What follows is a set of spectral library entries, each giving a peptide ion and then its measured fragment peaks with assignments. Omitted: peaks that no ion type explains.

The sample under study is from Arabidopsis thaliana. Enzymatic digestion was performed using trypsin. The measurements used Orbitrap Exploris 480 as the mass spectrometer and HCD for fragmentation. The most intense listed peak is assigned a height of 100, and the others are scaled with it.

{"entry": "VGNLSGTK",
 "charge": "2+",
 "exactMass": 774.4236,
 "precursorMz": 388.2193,
 "ms2": [[676.364, 100, "y7"], [129.103, 33, "a2"], [619.341, 27, "y6"], [392.215, 25, "y4"], [147.113, 21, "y1"], [659.337, 18, "y7-NH3"], [528.280, 16, "b6"], [157.098, 15, "b2"], [305.183, 14, "y3"], [505.299, 14, "y5"], [602.317, 8, "y6-NH3"], [130.087, 8, "y1-NH3"]]}
Match probability: 0.99

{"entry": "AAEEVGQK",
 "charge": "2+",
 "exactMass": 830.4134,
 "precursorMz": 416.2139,
 "ms2": [[689.349, 100, "y6"], [143.082, 87, "b2"], [332.194, 61, "y3"], [129.103, 55, "y1-H2O"], [431.262, 48, "y4"], [560.306, 46, "y5"], [147.113, 44, "y1"], [760.387, 41, "y7"], [671.339, 28, "y6-H2O"], [130.087, 27, "y1-NH3"], [315.168, 11, "y3-NH3"], [542.293, 11, "y5-H2O"], [258.146, 11, "y2-NH3"]]}
Match probability: 0.99

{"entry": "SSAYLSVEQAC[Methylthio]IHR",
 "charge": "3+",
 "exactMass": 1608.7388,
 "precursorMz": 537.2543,
 "ms2": [[136.076, 100, "imm Y"], [902.399, 76, "y7"], [1088.500, 71, "y9"], [773.356, 66, "y6"], [147.077, 65, "a2"], [645.298, 62, "y5"], [228.099, 50, "b3-H2O"], [175.119, 45, "y1"], [574.260, 43, "y4"], [157.061, 43, "b2-H2O"], [159.113, 40, "internal SV-CO"], [207.113, 39, "internal AY-CO"], [175.072, 37, "b2"], [235.108, 31, "internal AY"], [249.161, 30, "internal YL-CO"], [1001.467, 27, "y8"], [187.108, 26, "internal SV"], [312.178, 21, "y2"], [544.755, 21, "y9 2+"], [246.109, 19, "b3"], [201.124, 17, "internal LS"], [277.155, 16, "internal YL"], [601.299, 14, "y10 2+"], [501.237, 13, "y8 2+"]]}
Match probability: 0.99